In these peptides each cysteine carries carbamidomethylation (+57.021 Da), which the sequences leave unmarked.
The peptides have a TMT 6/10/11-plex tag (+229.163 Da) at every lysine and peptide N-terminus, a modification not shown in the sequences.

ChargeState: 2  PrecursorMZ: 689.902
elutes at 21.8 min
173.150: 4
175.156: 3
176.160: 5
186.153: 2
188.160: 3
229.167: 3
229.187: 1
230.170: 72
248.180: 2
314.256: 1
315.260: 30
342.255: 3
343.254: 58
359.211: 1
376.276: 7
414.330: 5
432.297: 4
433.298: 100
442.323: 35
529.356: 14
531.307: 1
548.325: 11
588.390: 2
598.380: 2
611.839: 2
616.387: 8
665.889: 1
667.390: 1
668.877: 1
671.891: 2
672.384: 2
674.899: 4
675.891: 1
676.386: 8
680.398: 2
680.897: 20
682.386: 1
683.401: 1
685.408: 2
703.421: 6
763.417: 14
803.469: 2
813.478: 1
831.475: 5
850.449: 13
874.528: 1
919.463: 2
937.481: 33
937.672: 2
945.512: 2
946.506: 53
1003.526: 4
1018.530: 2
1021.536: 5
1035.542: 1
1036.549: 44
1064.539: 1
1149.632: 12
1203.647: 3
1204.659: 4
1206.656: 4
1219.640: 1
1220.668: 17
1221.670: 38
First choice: IVSSSQDGK
How sure: confident, 99%
Close rivals: n/a
PTMs: only the fixed ones
From protein: Guanine nucleotide-binding protein subunit beta-5 (Gnb5, P62881)
Organism: Mus musculus
Precursor neutral mass: 1377.789 Da
Order not fixed by the main ion series: none
Fragment annotation: 230.170 -> intact tag; 315.260 -> a1; 343.254 -> b1; 376.276 -> y1; 414.330 -> a2; 433.298 -> y2; 442.323 -> b2; 529.356 -> b3; 548.325 -> y3; 588.390 -> a4; 598.380 -> b4-H2O; 616.387 -> b4; 676.386 -> y4; 680.897 -> precursor-H2O^2; 685.408 -> b5-H2O; 703.421 -> b5; 763.417 -> y5; 831.475 -> b6; 850.449 -> y6; 919.463 -> y7-H2O; 937.481 -> y7; 946.506 -> b7; 1003.526 -> b8; 1018.530 -> y8-H2O; 1036.549 -> y8

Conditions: This sample is of Mus musculus origin. Brain proteins digested, TMT-labelled, pooled, high-pH reversed-phase fractionated; LC-MS/MS on Q Exactive. Sample details: material: brain; tmt mix: wobbler and wild type; fraction: 12. Protease for the digest: trypsin. The instrument was Q Exactive.